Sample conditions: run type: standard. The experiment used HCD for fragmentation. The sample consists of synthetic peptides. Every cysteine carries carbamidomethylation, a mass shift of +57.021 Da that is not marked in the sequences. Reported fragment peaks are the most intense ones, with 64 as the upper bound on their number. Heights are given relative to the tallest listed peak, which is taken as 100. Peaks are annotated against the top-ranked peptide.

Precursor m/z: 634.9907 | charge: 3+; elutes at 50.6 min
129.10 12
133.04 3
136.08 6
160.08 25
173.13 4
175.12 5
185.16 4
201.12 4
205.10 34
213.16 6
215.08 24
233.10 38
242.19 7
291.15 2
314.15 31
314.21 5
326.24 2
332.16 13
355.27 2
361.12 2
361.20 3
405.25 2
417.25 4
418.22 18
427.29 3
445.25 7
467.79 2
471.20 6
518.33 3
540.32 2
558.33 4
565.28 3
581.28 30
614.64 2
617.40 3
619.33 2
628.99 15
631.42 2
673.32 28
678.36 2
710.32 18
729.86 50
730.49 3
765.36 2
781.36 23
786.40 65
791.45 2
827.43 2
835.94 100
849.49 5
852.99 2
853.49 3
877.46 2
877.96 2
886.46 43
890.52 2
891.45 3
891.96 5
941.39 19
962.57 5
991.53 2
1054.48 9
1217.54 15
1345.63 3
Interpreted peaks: 133.04 Imm-C(cam) | 136.08 Imm-Y | 173.13 int(TV-CO) | 175.12 y1 | 185.16 int(VL-CO) | 201.12 int(TV) | 205.10 a2 | 213.16 int(VL) | 215.08 b2-H2O | 233.10 b2 | 242.19 int(LK) | 291.15 y4++ | 314.15 b3-H2O | 314.21 int(TVL) | 326.24 int(VLL) | 332.16 b3 | 355.27 int(LLK) | 361.12 int(CAE) | 361.20 y2 | 405.25 int(LKY) | 417.25 a4 | 418.22 y3 | 427.29 int(TVLL) | 445.25 b4 | 471.20 y7++ | 518.33 int(LLKY) | 540.32 b5-H2O | 558.33 b5 | 565.28 int(KYLC) | 581.28 y4 | 628.99 parent-H2O+++ | 673.32 y10++ | 710.32 y5 | 729.86 y11++ | 781.36 y6 | 786.40 y12++ | 827.43 y13-NH3++ | 835.94 y13++ | 849.49 b7 | 877.46 y14-H2O++ | 877.96 y14-NH3++ | 886.46 y14++ | 941.39 y7 | 962.57 b8 | 1054.48 y8 | 1217.54 y9 | 1345.63 y10
Proposed peptide: MTVLLKYLCAEYGWR (99%)
Chemical formula: C88H135N21O22S2; Monoisotopic mass: 1901.9532 Da; Error: -1.5 ppm; Matched intensity: 90%; Bonds covered: 14 of 14; Measured neutral mass: 1901.950 Da